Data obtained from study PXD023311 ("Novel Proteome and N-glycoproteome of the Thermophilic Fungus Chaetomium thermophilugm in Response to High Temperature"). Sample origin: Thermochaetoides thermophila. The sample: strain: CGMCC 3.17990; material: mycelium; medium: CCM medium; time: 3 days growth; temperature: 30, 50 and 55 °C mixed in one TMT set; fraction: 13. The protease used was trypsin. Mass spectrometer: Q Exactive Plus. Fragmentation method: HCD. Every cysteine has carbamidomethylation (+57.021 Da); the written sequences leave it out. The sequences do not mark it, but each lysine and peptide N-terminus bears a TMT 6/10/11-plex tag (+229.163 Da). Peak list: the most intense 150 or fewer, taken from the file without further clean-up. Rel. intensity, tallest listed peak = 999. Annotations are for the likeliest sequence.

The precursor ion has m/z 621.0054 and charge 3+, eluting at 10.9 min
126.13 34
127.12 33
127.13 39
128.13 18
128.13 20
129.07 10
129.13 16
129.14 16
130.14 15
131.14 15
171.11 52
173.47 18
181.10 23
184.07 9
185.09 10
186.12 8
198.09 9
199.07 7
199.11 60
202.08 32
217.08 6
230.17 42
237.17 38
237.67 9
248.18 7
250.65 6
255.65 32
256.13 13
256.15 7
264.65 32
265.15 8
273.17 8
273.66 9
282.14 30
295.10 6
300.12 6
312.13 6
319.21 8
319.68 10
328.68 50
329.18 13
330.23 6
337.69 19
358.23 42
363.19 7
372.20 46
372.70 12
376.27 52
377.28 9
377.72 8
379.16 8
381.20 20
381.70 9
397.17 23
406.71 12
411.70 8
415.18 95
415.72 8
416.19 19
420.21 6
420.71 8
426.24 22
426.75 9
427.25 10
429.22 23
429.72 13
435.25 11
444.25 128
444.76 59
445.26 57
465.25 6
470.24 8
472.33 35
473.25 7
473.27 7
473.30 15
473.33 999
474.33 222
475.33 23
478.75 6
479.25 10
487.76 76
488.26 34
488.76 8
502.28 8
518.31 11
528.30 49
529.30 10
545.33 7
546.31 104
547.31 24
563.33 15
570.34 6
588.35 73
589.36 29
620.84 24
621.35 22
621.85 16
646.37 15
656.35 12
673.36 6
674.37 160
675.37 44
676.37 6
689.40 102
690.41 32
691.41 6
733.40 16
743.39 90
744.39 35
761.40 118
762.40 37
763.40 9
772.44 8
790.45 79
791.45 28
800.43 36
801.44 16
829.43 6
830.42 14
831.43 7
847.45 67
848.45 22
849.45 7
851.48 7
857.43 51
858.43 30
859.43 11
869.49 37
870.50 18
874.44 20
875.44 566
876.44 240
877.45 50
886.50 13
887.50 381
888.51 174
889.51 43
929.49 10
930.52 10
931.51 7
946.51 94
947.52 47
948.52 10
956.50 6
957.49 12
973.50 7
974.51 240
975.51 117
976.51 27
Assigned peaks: 376.27 [y1]; 473.33 [y2]; 237.17 [y2²⁺]; 588.35 [y3]; 689.40 [y4]; 790.45 [y5]; 887.50 [y6]; 444.25 [y6²⁺]; 358.23 [b1]; 546.31 [b3]; 674.37 [b4]; 761.40 [b5]; 875.44 [b6]; 974.51 [b7]; 570.34 [y3-H2O]; 772.44 [y5-H2O]; 869.49 [y6-H2O]; 435.25 [y6-H2O²⁺]; 528.30 [b3-H2O]; 656.35 [b4-H2O]; 743.39 [b5-H2O]; 857.43 [b6-H2O]; 956.50 [b7-H2O]; 957.49 [b7-NH3]; 330.23 [a1]; 518.31 [a3]; 646.37 [a4]; 733.40 [a5]; 847.45 [a6]; 946.51 [a7]; 171.11 [internal PT-CO]; 181.10 [internal PT-H2O]; 184.07 [internal SN-H2O]; 199.07 [internal TD-H2O]; 199.11 [internal PT]; 202.08 [internal SN]; 217.08 [internal TD]; 415.18 [internal PTTD]; 230.17 [intact tag]; 126.13 [reporter ion]; 127.12 [reporter ion]; 127.13 [reporter ion]; 128.13 [reporter ion]; 128.13 [reporter ion]; 129.13 [reporter ion]; 129.14 [reporter ion]; 130.14 [reporter ion]; 131.14 [reporter ion]; 237.67 [y2²⁺ M+1]; 377.28 [y1 M+1]; 416.19 [internal PTTD M+1]; 444.76 [y6²⁺ M+1]; 445.26 [y6²⁺ M+2]; 474.33 [y2 M+1]; 475.33 [y2 M+2]; 529.30 [b3-H2O M+1]; 547.31 [b3 M+1]; 589.36 [y3 M+1]; 675.37 [b4 M+1]; 676.37 [b4 M+2]; 690.41 [y4 M+1]; 691.41 [y4 M+2]; 744.39 [b5-H2O M+1]; 762.40 [b5 M+1]; 763.40 [b5 M+2]; 791.45 [y5 M+1]; 848.45 [a6 M+1]; 849.45 [a6 M+2]; 870.50 [y6-H2O M+1]; 876.44 [b6 M+1]; 877.45 [b6 M+2]; 888.51 [y6 M+1]; 889.51 [y6 M+2]; 947.52 [a7 M+1]; 948.52 [a7 M+2]; 975.51 [b7 M+1]; 976.51 [b7 M+2]
Peptide call: QSTQSNVPTTDPK (confidence 0.99)
Calculated mass: 1859.9995 Da | Error: -2.7 ppm | Share of listed intensity explained: 84% | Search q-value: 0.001 | Measured neutral mass: 1859.994 Da | Peptide ends: one end was not made by the enzyme | Order not shown by the fragments: S2-T3